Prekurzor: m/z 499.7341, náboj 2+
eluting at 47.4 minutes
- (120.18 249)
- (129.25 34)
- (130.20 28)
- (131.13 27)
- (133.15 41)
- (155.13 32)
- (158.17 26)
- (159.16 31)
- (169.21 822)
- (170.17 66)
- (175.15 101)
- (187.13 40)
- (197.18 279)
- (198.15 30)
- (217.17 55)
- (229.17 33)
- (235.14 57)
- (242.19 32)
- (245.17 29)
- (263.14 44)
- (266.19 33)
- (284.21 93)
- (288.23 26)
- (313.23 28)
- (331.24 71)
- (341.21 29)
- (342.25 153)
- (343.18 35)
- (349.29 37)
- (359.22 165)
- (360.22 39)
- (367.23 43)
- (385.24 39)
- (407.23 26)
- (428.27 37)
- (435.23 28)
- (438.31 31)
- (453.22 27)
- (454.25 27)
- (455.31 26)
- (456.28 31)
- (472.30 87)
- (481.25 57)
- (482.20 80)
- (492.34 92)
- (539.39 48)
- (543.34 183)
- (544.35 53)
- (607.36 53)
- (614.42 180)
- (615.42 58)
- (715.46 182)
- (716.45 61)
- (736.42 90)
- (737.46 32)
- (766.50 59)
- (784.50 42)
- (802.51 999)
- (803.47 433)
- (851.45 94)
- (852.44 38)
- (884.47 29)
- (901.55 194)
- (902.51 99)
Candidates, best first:
1) FDEDGFLR (confidence 0.90)
Mods: none
Molecular formula: C45H63N11O15
Calculated monoisotopic mass: 997.4505 Da
Precursor error: +3.1 ppm
Explained intensity: 11%
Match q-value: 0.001
Protein: Uncharacterized protein (Tb04.2H8.1040, Q583W8)
Protein's organism: Trypanosoma brucei
Measured neutral mass: 997.454 Da
Fragment ions:
y1 175.15
y2 288.23
y3 435.23
y4 492.34
y5 607.36
y6 736.42
y7 851.45
b2 263.14
y1-NH3 158.17
b2-H2O 245.17
a2 235.14
y6 13C 737.46
y7 13C 852.44

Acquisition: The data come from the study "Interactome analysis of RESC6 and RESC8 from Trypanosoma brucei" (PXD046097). Sampled organism(s): Trypanosoma brucei. Digested with trypsin. Mass spectrometer: Orbitrap Fusion Lumos. Fragmentation method: HCD. Low-resolution MS/MS; allow 0.5 m/z on fragment masses.